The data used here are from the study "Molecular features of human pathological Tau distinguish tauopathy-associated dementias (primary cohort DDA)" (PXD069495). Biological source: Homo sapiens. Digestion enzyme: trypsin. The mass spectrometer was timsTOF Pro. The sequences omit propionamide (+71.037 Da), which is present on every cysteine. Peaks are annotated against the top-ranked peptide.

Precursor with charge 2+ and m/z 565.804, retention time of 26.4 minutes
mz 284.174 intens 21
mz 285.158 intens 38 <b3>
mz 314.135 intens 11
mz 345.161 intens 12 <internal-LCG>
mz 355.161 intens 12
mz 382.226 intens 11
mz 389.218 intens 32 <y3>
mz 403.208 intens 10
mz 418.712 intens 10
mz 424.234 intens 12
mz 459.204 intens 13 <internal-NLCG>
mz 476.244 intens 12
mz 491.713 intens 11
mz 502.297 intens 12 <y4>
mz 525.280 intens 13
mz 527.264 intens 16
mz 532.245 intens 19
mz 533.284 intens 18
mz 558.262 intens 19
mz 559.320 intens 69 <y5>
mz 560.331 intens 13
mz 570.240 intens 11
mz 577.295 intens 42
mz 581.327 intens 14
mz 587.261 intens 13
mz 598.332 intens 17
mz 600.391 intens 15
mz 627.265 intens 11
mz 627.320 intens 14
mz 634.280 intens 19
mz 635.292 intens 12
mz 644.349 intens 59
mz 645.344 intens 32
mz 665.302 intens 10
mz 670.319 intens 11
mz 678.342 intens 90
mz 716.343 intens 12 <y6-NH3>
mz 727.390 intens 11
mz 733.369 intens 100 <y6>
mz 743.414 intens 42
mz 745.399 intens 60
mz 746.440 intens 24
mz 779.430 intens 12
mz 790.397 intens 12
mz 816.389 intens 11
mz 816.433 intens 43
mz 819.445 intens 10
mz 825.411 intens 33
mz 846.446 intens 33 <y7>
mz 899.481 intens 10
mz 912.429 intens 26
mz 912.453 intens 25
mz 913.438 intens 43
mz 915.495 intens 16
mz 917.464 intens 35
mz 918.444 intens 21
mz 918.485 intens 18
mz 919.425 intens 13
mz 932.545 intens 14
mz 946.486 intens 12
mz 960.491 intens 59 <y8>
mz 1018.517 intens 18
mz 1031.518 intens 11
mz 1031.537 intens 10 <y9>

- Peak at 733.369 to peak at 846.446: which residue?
  Subtraction gives 113.077, which matches the residue mass of leucine or isoleucine (L/I) (113.084).

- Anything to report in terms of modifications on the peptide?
  No.

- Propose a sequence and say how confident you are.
  VANLCGINQK [99%]
Another precursor seems to contribute: DPTAFGSGIHK, 2+, precursor 565.29. Ions: 284.17 y2 | 314.14 b3 | 532.25 b5 | 598.33 y6 | 745.40 y7 | 816.43 y8